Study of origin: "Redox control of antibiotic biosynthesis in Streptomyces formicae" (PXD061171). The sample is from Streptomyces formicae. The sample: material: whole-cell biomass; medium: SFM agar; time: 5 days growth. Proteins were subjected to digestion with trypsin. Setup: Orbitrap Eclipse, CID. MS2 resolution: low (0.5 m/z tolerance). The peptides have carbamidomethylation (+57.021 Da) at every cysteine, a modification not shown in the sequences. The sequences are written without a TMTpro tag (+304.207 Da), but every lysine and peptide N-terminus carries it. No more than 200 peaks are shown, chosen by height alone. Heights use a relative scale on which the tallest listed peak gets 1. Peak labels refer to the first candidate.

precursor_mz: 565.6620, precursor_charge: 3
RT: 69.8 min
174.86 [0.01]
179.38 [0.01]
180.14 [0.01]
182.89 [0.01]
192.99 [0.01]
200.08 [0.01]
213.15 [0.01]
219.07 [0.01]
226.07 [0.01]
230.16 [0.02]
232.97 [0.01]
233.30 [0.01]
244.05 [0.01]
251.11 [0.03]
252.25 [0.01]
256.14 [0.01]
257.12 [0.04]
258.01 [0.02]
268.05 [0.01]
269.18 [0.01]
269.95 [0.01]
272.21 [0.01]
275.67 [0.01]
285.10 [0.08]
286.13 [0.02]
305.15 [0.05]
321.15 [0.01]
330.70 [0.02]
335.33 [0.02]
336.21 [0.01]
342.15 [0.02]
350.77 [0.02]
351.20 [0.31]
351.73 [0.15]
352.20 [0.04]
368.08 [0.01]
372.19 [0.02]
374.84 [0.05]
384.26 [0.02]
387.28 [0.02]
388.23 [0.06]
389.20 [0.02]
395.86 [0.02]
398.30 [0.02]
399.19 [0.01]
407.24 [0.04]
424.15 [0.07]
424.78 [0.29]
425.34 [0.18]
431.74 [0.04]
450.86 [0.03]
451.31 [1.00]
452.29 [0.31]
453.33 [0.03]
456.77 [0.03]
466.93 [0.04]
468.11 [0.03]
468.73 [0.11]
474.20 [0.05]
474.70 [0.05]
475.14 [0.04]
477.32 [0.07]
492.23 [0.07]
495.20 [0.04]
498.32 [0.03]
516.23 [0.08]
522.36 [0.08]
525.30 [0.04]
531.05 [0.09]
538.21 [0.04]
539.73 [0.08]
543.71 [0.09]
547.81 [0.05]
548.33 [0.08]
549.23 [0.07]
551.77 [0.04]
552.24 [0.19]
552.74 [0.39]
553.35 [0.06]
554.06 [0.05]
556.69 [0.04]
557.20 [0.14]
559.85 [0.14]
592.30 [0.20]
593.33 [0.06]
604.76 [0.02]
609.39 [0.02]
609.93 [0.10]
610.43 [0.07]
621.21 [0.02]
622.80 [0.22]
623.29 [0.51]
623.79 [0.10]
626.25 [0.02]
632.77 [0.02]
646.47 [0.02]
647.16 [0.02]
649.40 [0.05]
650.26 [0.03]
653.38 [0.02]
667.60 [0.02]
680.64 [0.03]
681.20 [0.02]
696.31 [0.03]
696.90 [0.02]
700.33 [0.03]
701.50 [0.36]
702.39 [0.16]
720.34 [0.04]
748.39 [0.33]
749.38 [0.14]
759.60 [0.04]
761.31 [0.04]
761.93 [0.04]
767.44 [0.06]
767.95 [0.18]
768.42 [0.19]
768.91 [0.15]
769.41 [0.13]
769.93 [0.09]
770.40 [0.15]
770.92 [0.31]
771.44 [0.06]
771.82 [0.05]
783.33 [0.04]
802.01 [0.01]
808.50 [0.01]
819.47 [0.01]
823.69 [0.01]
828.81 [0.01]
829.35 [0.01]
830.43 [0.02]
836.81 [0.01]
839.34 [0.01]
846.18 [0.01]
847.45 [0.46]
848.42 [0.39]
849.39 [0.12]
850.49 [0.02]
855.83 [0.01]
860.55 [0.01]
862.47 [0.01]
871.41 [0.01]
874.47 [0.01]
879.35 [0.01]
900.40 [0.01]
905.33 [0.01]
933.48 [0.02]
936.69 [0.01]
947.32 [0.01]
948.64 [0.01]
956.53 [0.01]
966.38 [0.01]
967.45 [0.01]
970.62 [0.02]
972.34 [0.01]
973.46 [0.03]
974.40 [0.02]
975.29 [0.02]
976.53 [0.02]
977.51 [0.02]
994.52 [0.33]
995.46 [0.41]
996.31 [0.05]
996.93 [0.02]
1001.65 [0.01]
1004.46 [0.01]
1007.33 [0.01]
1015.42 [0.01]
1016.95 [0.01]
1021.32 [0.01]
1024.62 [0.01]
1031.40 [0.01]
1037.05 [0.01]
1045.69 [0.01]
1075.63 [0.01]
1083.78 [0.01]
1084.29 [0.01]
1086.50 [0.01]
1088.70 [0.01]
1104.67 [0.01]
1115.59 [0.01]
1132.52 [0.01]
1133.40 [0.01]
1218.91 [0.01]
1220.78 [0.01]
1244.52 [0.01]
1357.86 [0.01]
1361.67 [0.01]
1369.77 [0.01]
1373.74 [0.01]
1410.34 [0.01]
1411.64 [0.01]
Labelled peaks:
y1: 451.31
b9^2: 623.29
b6: 847.45
y7^2: 552.74
y3: 701.50
b5: 748.39
b7: 994.52
y1 M+1: 452.29
y3^2: 351.20
b3: 592.30
y3 M+1: 702.39
b5 M+1: 749.38
b8-H2O^2: 557.20
parent-H2O^3: 559.85
y8^2: 609.93
b2: 477.32
b3 M+1: 593.33
b5^2: 374.84
b4: 649.40
Sequence: GDDGVVFHLK
Match confidence: almost certain, 99%
Other contenders: none
PTMs: only the fixed ones
Molecular formula: C65[13C]14H125N15[15N]4O21
Intensity explained: 42%
Bonds covered: 7 of 9
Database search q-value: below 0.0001
Protein: Nickel ABC transporter, periplasmic nickel-binding protein nikA2 (KY5_0784c, A0A291Q2H3)
Residues: 148-157
Taxon: Streptomyces formicae
Measured neutral mass: 1693.964 Da